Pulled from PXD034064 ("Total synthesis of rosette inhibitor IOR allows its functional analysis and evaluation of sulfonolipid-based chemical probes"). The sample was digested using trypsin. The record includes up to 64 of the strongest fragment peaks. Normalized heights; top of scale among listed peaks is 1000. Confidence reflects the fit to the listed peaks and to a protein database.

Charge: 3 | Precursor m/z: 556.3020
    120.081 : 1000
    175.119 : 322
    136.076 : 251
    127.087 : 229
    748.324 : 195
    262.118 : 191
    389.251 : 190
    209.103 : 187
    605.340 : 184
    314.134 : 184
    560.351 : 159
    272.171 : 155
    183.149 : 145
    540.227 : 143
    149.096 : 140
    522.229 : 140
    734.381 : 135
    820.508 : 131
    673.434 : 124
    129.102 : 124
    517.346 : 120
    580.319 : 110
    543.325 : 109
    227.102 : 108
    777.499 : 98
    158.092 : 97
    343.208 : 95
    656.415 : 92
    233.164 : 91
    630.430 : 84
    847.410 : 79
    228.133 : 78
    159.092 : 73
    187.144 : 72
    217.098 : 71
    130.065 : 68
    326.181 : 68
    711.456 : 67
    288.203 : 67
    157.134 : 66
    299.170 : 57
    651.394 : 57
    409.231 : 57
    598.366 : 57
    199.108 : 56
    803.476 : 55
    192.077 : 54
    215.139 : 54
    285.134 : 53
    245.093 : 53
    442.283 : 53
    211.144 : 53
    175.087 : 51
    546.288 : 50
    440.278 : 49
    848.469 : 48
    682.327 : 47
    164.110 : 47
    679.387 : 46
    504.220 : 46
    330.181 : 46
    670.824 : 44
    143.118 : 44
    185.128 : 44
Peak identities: 175.12 is y1, 288.20 is y2, 389.25 is y3, 560.35 is y4, 673.43 is y5, 820.51 is y6, 209.10 is b2, 522.23 is b5, 748.32 is b7, 158.09 is y1-NH3, 543.33 is y4-NH3, 656.42 is y5-NH3, 803.48 is y6-NH3, 504.22 is b5-H2O, 187.14 is internal TI-CO, 199.11 is internal PE-CO, 215.14 is internal TI, 227.10 is internal PE, 314.13 is internal PES, 540.23 is internal PESPE, 120.08 is Imm-F
Best hit: AHPESPEVFIK(carb)TIR (confidence 0.90)
Modified residues: carbamylation on K11 | Formula: C75H119N21O22 | Calculated monoisotopic mass: 1665.8839 Da | Error: +0.2 ppm | Protein match: Serine/threonine protein kinase (PTSG_07039, F2UDV6) | Measured neutral mass: 1665.884 Da | Order not shown by the fragments: A1-H2, P3-S5, P6-E7